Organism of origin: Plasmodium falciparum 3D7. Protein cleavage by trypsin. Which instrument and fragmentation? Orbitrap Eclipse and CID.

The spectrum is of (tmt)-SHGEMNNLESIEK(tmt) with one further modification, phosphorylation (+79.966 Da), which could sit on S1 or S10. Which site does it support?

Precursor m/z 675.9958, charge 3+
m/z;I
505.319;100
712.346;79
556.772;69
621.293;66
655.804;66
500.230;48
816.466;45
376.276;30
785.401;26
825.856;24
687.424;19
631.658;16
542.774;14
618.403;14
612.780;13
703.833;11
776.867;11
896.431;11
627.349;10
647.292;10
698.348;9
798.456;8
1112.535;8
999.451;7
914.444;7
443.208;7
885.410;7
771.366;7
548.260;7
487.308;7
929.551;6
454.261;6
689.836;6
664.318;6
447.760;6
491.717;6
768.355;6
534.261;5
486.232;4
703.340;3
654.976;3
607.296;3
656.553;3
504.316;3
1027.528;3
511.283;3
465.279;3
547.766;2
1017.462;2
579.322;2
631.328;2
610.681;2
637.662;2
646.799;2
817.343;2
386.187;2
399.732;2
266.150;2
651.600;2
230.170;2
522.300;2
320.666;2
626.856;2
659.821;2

The position is S10, as in (tmt)-SHGEMNNLES(ph)IEK(tmt). The ion evidence from b7 2+ at 500.230, b8 2+ at 556.772 and b9 2+ at 621.293 matches a modified S10 and not a modification on S1.

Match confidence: secure, 99%
Interpreted peaks:
376.276  y1 +K(tmt)
505.319  y2 +E
618.403  y3 +I
785.401  y4 +S(ph)
914.444  y5 +E
1027.528  y6 +L
454.261  b2 +(tmt)-SH
511.283  b3 +G
320.666  b4 2+ +E
771.366  b5 +M
386.187  b5 2+
885.410  b6 +N
443.208  b6 2+
999.451  b7 +N
500.230  b7 2+
1112.535  b8 +L
556.772  b8 2+
621.293  b9 2+ +E
825.856  b12 2+ +S(ph)IE
487.308  y2-H2O
687.424  y4-H3PO4
816.466  y5-H3PO4
896.431  y5-H2O
929.551  y6-H3PO4
465.279  y6-H3PO4 2+
522.300  y7-H3PO4 2+
579.322  y8-H3PO4 2+
491.717  b7-NH3 2+
547.766  b8-H2O 2+
548.260  b8-NH3 2+
612.780  b9-NH3 2+
655.804  b10-H3PO4 2+
712.346  b11-H3PO4 2+
776.867  b12-H3PO4 2+
817.343  b12-NH3 2+
230.170  intact tag